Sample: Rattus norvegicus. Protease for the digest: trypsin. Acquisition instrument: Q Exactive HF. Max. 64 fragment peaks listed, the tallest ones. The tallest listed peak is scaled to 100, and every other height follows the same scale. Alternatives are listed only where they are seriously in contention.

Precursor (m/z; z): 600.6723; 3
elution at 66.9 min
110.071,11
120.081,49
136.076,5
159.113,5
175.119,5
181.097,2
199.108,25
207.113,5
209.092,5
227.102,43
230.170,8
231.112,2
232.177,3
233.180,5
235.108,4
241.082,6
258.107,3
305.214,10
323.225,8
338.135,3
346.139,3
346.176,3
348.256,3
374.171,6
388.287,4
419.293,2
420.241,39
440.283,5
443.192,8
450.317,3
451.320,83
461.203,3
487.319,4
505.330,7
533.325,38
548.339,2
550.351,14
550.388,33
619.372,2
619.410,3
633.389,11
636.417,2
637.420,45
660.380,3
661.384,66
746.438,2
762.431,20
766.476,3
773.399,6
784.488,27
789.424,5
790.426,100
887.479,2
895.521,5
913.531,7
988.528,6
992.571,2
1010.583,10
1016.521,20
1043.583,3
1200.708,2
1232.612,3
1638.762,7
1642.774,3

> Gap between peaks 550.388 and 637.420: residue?
The gap amounts to 87.032; the matching residue is serine (S) at residue mass 87.032.

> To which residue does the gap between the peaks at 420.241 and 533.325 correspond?
Measured gap 113.084 versus residue mass 113.084: a match to leucine or isoleucine (L/I).

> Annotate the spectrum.
| m/z | ion |
|---|---|
| 451.32 | y1 |
| 550.39 | y2 |
| 637.42 | y3 |
| 784.49 | y4 |
| 913.53 | y5 |
| 1010.58 | y6 |
| 420.24 | b1 |
| 533.33 | b2 |
| 661.38 | b3 |
| 790.43 | b4 |
| 887.48 | b5 |
| 1016.52 | b6 |
| 619.41 | y3-H2O |
| 766.48 | y4-H2O |
| 895.52 | y5-H2O |
| 992.57 | y6-H2O |
| 773.40 | b4-NH3 |
| 1232.61 | b8-H2O |
| 505.33 | a2 |
| 633.39 | a3 |
| 762.43 | a4 |
| 988.53 | a6 |
| 199.11 | internal EP-CO |
| 207.11 | internal FS-CO |
| 209.09 | internal EP-H2O |
| 227.10 | internal EP |
| 235.11 | internal FS |
| 258.11 | internal QE |
| 374.17 | internal PEF |
| 461.20 | internal PEFS |
| 120.08 | F immonium |
| 305.21 | tag ion |

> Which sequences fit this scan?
{"[TMTpro]-DLQEPEFSVK[TMTpro]": "99%"}

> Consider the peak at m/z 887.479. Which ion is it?
m/z 887.479 represents b5, namely the first 5 residues (DLQEP), charge 1+.

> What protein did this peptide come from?
Histamine N-methyltransferase (Hnmt, Q01984), residues 266 to 275.

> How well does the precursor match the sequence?
m/z (calc) = 600.6727; error = -0.6 ppm.